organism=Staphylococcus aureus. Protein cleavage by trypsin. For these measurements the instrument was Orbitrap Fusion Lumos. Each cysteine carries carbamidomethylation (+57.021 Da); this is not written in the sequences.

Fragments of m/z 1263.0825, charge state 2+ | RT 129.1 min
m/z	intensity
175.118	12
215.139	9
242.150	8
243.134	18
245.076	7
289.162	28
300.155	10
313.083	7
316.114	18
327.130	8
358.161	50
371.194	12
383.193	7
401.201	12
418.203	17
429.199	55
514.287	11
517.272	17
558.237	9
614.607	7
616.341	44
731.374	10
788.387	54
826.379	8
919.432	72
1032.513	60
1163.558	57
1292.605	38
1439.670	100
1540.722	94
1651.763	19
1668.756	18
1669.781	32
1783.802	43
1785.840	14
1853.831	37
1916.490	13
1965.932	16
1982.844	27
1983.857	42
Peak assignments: 175.118 = y1 +R, 289.162 = y2 +N, 418.203 = y3 +E, 517.272 = y4 +V, 616.341 = y5 +V, 731.374 = y6 +D, 788.387 = y7 +G, 919.432 = y8 +M, 1032.513 = y9 +L, 1163.558 = y10 +M, 1292.605 = y11 +E, 1439.670 = y12 +F, 1540.722 = y13 +T, 1668.756 = y14 +Q, 1783.802 = y15 +D, 1983.857 = y17 +EA, 243.134 = b2 +LE, 358.161 = b3 +D, 429.199 = b4 +A, 1651.763 = y14-NH3, 826.379 = y14-NH3(2+), 215.139 = a2, 401.201 = a4, 245.076 = ED internal, 300.155 = DAI internal, 316.114 = EDA internal, 371.194 = GDVV internal
Sequences that fit:
* LEDAIEADQTFEMLMGDVVENR 0.99
Molecular formula: C106H169N27O40S2 | Precursor mass error: +1.7 ppm | Matched intensity: 82% | Bond coverage: 19 of 21 | Stretches of unproven order: L1-E2, E6-A7